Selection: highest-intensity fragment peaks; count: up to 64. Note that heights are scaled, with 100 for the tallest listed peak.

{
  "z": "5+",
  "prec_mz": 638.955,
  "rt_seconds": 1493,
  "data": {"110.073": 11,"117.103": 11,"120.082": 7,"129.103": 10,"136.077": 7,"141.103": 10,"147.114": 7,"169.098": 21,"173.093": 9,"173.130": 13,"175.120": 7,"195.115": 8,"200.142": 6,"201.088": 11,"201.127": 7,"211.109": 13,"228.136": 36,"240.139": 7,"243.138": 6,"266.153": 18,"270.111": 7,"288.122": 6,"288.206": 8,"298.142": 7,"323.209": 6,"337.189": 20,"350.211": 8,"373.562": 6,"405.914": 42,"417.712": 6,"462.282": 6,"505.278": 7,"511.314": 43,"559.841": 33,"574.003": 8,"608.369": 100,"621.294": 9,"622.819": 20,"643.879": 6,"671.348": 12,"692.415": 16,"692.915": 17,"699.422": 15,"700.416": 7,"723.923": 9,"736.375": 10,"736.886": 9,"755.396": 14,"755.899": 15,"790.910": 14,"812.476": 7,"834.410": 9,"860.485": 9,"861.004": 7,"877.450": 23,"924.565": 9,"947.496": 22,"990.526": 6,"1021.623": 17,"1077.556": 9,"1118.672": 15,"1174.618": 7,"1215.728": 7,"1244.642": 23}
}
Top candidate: VQPGENSVLHLPEAPPAAPAPPPPKPGKELR - 90%
PTMs: none | Molecular formula: C145H232N40O41 | Calculated monoisotopic mass: 3189.7299 Da | Intensity explained: 63% | Bonds covered: 12 of 30 | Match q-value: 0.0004
Peak annotations:
110.073: H immonium
141.103: internal AP-CO
169.098: internal AP
173.093: internal EA-CO
175.120: y1
195.115: internal PP
200.142: a2
201.088: internal EA
211.109: b2-NH3
228.136: b2
266.153: internal APP
288.206: y2
298.142: internal PEA
323.209: internal PPK
337.189: internal APPA
350.211: y6++
373.562: y10+++
405.914: y11+++
505.278: internal PPAAPA
511.314: y9++
559.841: y10++
574.003: y17+++
608.369: y11++
643.879: y12++
692.415: y13++
692.915: y13++ 13C
699.422: y6
736.375: b14++
924.565: y8
1021.623: y9
1118.672: y10
1174.618: b11
1215.728: y11

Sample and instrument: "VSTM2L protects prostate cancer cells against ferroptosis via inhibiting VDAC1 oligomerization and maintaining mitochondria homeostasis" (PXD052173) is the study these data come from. The sample is from Homo sapiens. The sample: strain: LNCaP; material: cells; health: prostate cancer; genotype: overexpression of 3xFlag-VSTM2L; treatment: anti-Flag pull-down of VSTM2L; extract: anti-Flag immunoprecipitate, gel bands. Enzyme used for proteolysis: trypsin. Instrument and fragmentation method: Q Exactive HF, HCD.